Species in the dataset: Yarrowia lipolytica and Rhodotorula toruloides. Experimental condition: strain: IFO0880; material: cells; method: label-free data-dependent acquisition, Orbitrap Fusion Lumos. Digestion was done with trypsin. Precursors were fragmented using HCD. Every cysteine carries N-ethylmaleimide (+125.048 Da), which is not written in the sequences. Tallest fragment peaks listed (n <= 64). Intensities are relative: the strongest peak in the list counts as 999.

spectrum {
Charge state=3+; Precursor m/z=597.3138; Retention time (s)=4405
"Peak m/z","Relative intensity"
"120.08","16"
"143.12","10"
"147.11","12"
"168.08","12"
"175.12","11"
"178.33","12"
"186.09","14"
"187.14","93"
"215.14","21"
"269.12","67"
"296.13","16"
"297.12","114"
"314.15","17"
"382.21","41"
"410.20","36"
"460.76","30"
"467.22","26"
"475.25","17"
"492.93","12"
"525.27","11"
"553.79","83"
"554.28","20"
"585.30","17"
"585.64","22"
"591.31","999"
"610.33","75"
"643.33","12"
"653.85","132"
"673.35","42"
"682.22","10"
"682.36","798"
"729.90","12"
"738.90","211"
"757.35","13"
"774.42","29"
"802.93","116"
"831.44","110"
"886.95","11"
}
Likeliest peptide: QGGALGSLGELFGGAGSRR (very strong)
Monoisotopic mass: 1788.9231 Da
Matched intensity: 89%
Precursor neutral mass: 1788.920 Da
Assignments: 120.08 [imm. F] | 168.08 [b2-H2O] | 175.12 [y1] | 186.09 [b2] | 296.13 [b4-H2O] | 297.12 [b4-NH3] | 314.15 [b4] | 410.20 [b5-NH3] | 460.76 [y9++] | 467.22 [b6-NH3] | 525.27 [y10++] | 553.79 [y11++] | 591.31 [prec-H2O+++] | 610.33 [y12++] | 643.33 [y7-NH3] | 653.85 [y13++] | 673.35 [y14-H2O++] | 682.36 [y14++] | 729.90 [y15-H2O++] | 738.90 [y15++] | 774.42 [y16++] | 802.93 [y17++] | 831.44 [y18++]